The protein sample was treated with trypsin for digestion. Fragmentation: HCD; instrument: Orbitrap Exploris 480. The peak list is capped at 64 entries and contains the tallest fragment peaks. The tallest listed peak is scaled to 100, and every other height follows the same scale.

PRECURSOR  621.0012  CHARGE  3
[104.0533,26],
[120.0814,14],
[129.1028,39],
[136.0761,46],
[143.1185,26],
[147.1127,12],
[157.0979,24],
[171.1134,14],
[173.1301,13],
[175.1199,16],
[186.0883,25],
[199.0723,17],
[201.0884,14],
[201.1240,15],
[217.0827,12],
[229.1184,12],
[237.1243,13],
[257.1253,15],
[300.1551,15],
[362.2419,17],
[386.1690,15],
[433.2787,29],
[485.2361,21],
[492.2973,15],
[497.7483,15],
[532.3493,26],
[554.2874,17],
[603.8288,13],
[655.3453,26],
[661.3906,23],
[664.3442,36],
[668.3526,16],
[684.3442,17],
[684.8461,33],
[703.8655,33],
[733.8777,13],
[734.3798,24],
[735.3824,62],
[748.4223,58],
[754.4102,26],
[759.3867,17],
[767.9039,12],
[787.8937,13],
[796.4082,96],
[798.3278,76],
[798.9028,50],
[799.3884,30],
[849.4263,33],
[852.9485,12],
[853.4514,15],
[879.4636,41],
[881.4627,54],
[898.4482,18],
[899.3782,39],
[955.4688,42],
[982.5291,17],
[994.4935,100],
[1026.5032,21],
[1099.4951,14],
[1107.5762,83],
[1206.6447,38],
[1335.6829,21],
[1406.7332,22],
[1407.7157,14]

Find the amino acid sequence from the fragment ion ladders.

The 3+ precursor at m/z 621.0012 corresponds to a neutral mass of 1859.982 Da.

y ladder from the C-terminus, baseline water + proton = 19.018:
y1 147.1127: +128.0949 = K
y3 362.2419: +215.1292 = maybe K + S; order not shown
y4 433.2787: +71.0368 = A
y5 532.3493: +99.0706 = V
y6 661.3906: +129.0413 = E
y7 748.4223: +87.0317 = S
y8 879.4636: +131.0413 = M
y9 994.4935: +115.0299 = D
y10 1107.5762: +113.0827 = L/I
y11 1206.6447: +99.0685 = V
y12 1335.6829: +129.0382 = E
y13 1406.7332: +71.0503 = A
Subtract the last y ion from the whole peptide (MH+): 454.26 = a gap (residues unknown)

b ladder (N-terminus first), start = proton (1.007):
b ion 157.0979: +156.0906 = maybe R, or G + V; order not shown
b ion 655.3453: +498.2474 = a gap (residues unknown)
b ion 754.4102: +99.0649 = V
b ion 982.5291: +228.1189 = maybe D + L/I, or E + V; order not shown

Between the cleavages of b 157.0979 and y 1406.7332, by the precursor mass: 298.17 = a gap (residues unknown)

Combined: (156.0906 Da)(298.17 Da)AEVLDMSEVA(215.1292 Da)K. These steps give only the mass of each gap. I and L are not distinguished.

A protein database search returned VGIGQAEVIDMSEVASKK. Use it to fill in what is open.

156.0906: VG, 156.090 by calculation
298.17: IGQ, 298.164 by calculation
215.1292: SK, 215.127 by calculation
Peptide mass: 1859.966 Da (calculated).

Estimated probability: 0.99
Fragment assignments: 104.0533 immonium M, 129.1028 a2+, 143.1185 internal-GI-CO, 147.1127 y1+, 157.0979 b2+, 171.1134 internal-GI, 186.0883 internal-GQ, 199.0723 internal-SE-H2O, 201.0884 internal-AE, 201.1240 internal-EV-CO, 217.0827 internal-SE, 229.1184 internal-EV, 257.1253 internal-GQA, 300.1551 internal-AEV, 362.2419 y3+, 386.1690 internal-GQAE, 433.2787 y4+, 497.7483 y9++, 532.3493 y5+, 554.2874 y10++, 603.8288 y11++, 655.3453 b7+, 661.3906 y6+, 668.3526 y12++, 703.8655 y13++, 748.4223 y7+, 754.4102 b8+, 759.3867 y14-NH3++, 767.9039 y14++, 787.8937 y15-NH3++, 796.4082 y15++, 849.4263 b17-NH3++, 852.9485 y16++, 853.4514 y16++ M+1, 879.4636 y8+, 881.4627 y17++, 982.5291 b10+, 994.4935 y9+, 1107.5762 y10+, 1206.6447 y11+, 1335.6829 y12+, 1406.7332 y13+